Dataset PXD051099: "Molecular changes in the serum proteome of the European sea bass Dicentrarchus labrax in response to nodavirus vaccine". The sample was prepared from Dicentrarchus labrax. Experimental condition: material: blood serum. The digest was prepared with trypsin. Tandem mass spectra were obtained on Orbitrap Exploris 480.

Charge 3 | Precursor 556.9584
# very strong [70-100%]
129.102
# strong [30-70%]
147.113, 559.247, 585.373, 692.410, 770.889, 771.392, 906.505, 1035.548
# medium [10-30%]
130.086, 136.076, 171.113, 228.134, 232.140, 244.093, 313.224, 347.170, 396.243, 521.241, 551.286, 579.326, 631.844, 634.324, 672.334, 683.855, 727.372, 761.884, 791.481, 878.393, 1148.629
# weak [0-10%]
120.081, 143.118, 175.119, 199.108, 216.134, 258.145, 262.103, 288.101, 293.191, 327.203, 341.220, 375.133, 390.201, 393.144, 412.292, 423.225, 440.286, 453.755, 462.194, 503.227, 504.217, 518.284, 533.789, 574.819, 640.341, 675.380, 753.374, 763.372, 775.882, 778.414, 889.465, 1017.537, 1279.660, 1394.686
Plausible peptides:
1. KSSSMLEDVLRFEK, 0.99
Modified residues: none | Formula: C72H121N19O24S | Intensity explained: 71% | Bond coverage: 12 of 13 | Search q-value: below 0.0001
Ion assignments: y(1) = 147.113, y(3) = 423.225, y(4) = 579.326, y(5) = 692.410, y(6) = 791.481, y(6)^2 = 396.243, y(7) = 906.505, y(7)^2 = 453.755, y(8) = 1035.548, y(9) = 1148.629, y(9)^2 = 574.819, y(10)^2 = 640.341, y(11)^2 = 683.855, y(12)^2 = 727.372, y(13)^2 = 770.889, b(2) = 216.134, b(4) = 390.201, b(5) = 521.241, b(6) = 634.324, b(7) = 763.372, b(8) = 878.393, b(13)^2 = 761.884, y(1)-18 = 129.102, y(1)-17 = 130.086, y(2)-18 = 258.145, y(5)-17 = 675.380, y(8)-18 = 1017.537, b(2)-17 = 199.108, b(5)-18 = 503.227, b(5)-17 = 504.217, b(13)-17^2 = 753.374, precursor-17^3 = 551.286, SSS-18 internal = 244.093, SSS internal = 262.103, SSSM internal = 393.144, imm. F = 120.081, y(13)^2 M+1 = 771.392